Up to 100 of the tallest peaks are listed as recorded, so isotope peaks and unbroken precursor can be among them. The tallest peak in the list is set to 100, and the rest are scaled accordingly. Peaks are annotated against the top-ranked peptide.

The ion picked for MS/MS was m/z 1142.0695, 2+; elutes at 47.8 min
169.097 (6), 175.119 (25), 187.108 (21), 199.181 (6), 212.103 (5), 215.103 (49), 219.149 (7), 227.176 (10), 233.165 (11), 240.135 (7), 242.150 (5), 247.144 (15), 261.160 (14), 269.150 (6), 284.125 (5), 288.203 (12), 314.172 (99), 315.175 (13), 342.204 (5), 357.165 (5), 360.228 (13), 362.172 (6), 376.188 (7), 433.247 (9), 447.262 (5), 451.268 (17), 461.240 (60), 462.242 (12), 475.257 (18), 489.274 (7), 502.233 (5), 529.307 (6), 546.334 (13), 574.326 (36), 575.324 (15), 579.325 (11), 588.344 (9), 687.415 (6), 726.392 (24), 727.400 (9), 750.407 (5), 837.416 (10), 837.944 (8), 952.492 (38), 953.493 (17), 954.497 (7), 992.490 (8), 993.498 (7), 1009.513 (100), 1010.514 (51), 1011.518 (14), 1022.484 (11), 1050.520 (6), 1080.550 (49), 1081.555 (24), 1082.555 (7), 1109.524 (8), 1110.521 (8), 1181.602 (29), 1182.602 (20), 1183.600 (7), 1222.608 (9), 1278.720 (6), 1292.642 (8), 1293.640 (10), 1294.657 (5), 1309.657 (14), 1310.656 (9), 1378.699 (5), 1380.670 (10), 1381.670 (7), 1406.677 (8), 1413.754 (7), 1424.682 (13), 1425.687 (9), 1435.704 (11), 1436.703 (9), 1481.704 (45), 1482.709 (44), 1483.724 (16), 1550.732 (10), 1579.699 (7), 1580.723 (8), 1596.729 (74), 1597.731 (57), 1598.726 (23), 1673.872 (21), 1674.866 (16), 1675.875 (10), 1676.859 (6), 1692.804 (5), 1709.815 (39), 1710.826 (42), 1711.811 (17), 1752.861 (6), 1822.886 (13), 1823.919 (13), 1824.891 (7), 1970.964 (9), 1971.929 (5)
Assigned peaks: 175.119 = y1 | 187.108 = a2 | 199.181 = int LI-28 | 215.103 = b2 | 219.149 = int VF-28 | 227.176 = int LI | 233.165 = int FL-28 | 247.144 = int VF | 261.160 = int FL | 284.125 = int GPE | 288.203 = y2 | 314.172 = b3 | 315.175 = b3+i | 342.204 = int LID | 360.228 = int VFL | 433.247 = a4 | 451.268 = y3 | 461.240 = b4 | 462.242 = b4+i | 489.274 = int FLID | 502.233 = int PEFQ | 574.326 = b5 | 575.324 = b5+i | 579.325 = y4 | 687.415 = b6 | 726.392 = y5 | 727.400 = y5+i | 952.492 = y7 | 953.493 = y7+i | 954.497 = y7+2i | 992.490 = y8-17 | 993.498 = y8-17+i | 1009.513 = y8 | 1010.514 = y8+i | 1011.518 = y8+2i | 1080.550 = y9 | 1081.555 = y9+i | 1082.555 = y9+2i | 1181.602 = y10 | 1182.602 = y10+i | 1183.600 = y10+2i | 1292.642 = y11-17 | 1293.640 = y11-17+i | 1309.657 = y11 | 1310.656 = y11+i | 1406.677 = y12-18 | 1424.682 = y12 | 1425.687 = y12+i | 1481.704 = y13 | 1482.709 = y13+i | 1483.724 = y13+2i | 1579.699 = y14-17 | 1596.729 = y14 | 1597.731 = y14+i | 1598.726 = y14+2i | 1692.804 = y15-17 | 1709.815 = y15 | 1710.826 = y15+i | 1822.886 = y16
Best match: DVVFLIDGS[Formyl]QTAGPEFQYIR 0.90
Intensity explained: 79%
Bond coverage: 17 of 19
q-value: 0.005
Order not fixed by the main ion series: D1-V2, P14-E15

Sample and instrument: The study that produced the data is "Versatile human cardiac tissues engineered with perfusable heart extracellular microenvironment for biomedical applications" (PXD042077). Sample from Sus scrofa domesticus. The sample: material: decellularized heart extracellular matrix hydrogel. Digestion protease: trypsin. Spectra from Q Exactive HF, fragmentation method HCD.